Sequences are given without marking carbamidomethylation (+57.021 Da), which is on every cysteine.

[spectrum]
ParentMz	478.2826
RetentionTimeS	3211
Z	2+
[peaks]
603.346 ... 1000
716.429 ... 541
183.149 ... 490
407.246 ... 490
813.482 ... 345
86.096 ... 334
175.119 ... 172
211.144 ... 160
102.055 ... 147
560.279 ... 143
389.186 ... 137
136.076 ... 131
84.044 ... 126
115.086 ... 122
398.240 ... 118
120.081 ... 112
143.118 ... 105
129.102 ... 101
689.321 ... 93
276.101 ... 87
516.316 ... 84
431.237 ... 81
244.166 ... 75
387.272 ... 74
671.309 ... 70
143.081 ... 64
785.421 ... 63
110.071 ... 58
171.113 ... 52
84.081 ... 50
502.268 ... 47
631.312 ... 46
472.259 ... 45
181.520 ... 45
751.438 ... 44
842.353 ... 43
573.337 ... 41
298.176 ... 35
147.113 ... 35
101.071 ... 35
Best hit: AAPLSEVLR 0.99
Elemental formula: C42H74N12O13; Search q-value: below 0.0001; Taxon: Toxoplasma gondii; Observed mass: 954.551 Da; Residues the ladder does not order: V7-L8
Explained peaks: {"imm. E-H2O": 84.044, "imm. L/I": 86.096, "imm. E": 102.055, "a2": 115.086, "b2": 143.081, "y1": 175.119, "internal PL-CO": 183.149, "internal PL": 211.144, "internal PLS": 298.176, "y3": 387.272, "y7-H2O^2": 398.240, "y7^2": 407.246, "y4": 516.316, "y5": 603.346, "y6": 716.429, "y7": 813.482}

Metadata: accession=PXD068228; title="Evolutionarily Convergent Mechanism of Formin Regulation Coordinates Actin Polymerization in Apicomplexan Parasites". The analysed material came from Toxoplasma gondii ME49. Protease: trypsin. The spectra were recorded on Orbitrap Eclipse.